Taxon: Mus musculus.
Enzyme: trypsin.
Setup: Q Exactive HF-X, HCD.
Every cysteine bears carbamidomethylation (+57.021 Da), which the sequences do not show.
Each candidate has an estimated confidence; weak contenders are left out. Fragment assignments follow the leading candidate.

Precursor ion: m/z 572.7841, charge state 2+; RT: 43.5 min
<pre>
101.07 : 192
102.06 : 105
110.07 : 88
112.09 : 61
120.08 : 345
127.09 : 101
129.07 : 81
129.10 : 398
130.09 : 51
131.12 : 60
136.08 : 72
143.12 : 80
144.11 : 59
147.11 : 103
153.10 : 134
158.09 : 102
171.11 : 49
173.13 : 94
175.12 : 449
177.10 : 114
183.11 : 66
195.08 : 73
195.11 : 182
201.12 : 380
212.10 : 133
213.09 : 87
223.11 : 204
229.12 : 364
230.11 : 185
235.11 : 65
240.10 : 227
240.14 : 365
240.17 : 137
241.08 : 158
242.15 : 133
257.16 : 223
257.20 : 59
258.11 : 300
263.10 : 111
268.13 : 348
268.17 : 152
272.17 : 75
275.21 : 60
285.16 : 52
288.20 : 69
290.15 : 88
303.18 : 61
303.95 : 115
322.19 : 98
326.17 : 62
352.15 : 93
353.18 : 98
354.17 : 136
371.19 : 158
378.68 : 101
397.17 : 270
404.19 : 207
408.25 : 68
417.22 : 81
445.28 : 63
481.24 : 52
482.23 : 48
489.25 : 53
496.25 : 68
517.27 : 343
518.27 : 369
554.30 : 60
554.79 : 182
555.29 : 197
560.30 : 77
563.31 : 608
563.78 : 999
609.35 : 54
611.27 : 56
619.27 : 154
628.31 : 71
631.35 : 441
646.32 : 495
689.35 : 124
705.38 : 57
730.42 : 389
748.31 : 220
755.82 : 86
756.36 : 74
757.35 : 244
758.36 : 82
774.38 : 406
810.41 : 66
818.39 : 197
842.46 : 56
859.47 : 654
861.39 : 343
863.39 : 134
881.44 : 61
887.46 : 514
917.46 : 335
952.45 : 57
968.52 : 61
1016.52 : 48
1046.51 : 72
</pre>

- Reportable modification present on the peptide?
  No reportable modification.

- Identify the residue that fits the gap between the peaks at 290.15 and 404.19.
  For a gap of 114.04, the match is asparagine (N), with residue mass 114.04.

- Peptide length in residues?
  9 residues in total.

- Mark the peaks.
  a1+	101.07
imm. E	102.06
imm. R-NH3	112.09
y1-NH3+	158.09
y1+	175.12
a2+	230.11
b2-H2O+	240.10
b2-NH3+	241.08
b2+	258.11
y2+	290.15
b3-H2O+	353.18
b3-NH3+	354.17
b3+	371.19
y6-H2O++	378.68
y3+	404.19
b4-H2O+	481.24
b4-NH3+	482.23
y4+	517.27
prec-H2O++	563.78
b5-NH3+	611.27
y5+	646.32
y6-H2O+	756.36
y6-NH3+	757.35
y6+	774.38
y7+	887.46

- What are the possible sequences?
  QELQELNDR
ID confidence: 99%